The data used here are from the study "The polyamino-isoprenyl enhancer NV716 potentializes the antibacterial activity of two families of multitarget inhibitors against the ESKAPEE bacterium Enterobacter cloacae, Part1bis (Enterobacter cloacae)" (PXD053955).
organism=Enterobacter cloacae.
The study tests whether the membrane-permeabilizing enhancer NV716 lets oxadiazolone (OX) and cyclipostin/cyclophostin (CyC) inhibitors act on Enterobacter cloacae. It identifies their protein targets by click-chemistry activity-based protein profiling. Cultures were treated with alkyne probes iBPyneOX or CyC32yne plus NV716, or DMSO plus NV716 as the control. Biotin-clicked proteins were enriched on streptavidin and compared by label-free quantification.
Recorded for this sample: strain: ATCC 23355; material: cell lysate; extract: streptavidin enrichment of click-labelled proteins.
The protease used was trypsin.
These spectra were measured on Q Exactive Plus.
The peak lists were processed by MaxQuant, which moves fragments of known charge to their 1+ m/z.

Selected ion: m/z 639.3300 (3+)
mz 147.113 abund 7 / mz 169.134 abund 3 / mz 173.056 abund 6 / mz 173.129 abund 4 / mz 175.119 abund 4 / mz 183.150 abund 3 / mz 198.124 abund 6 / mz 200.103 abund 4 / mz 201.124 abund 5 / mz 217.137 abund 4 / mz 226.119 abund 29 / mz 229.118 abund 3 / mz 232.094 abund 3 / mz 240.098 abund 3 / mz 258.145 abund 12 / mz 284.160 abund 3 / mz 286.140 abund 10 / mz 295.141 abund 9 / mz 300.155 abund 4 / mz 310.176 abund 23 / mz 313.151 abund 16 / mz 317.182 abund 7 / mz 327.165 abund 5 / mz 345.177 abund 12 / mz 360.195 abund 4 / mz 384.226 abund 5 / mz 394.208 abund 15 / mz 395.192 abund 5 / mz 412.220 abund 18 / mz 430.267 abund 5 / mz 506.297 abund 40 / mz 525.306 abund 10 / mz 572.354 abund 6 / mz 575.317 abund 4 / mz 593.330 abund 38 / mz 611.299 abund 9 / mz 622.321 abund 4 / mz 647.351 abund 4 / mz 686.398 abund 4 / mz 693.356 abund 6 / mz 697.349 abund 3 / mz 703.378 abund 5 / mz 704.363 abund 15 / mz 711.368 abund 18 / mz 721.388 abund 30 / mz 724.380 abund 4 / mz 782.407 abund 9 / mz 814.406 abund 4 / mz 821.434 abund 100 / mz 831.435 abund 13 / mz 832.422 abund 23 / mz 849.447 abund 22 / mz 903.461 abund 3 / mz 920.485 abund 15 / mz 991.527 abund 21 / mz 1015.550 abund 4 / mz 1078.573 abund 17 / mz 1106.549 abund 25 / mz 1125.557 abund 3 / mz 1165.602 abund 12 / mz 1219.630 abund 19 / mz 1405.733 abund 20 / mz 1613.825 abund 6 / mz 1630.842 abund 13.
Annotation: 147.113 (y1) | 310.176 (y2) | 506.297 (y4) | 593.330 (y5) | 721.388 (y6) | 849.447 (y7) | 920.485 (y8) | 991.527 (y9) | 1106.549 (y10) | 1219.630 (y11) | 1405.733 (y13) | 1630.842 (y15) | 173.056 (b2) | 286.140 (b3) | 697.349 (b7) | 575.317 (y5-H2O) | 704.363 (y6-NH3) | 831.435 (y7-H2O) | 832.422 (y7-NH3) | 903.461 (y8-NH3) | 1613.825 (y15-NH3) | 258.145 (a3) | 198.124 (internal-PQ-CO) | 200.103 (internal-AQ) | 201.124 (internal-ID-CO) | 226.119 (internal-PQ) | 229.118 (internal-ID) | 284.160 (internal-SPV) | 295.141 (internal-PQS-H2O) | 300.155 (internal-IDA) | 313.151 (internal-PQS) | 360.195 (internal-PVY) | 412.220 (internal-PQSV) | 525.306 (internal-PQSVI)
Sequence: DGIPQSVIDAAQQSPVYK (prob. 99%)
Modified residues: none; Monoisotopic mass: 1914.9687 Da; Precursor error: -0.3 ppm; Intensity explained: 63%; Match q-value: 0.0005; From protein: nitrate reductase (quinone) (narH, A0A427KG92); Position in protein: 314-331; Protein's organism: Enterobacter cloacae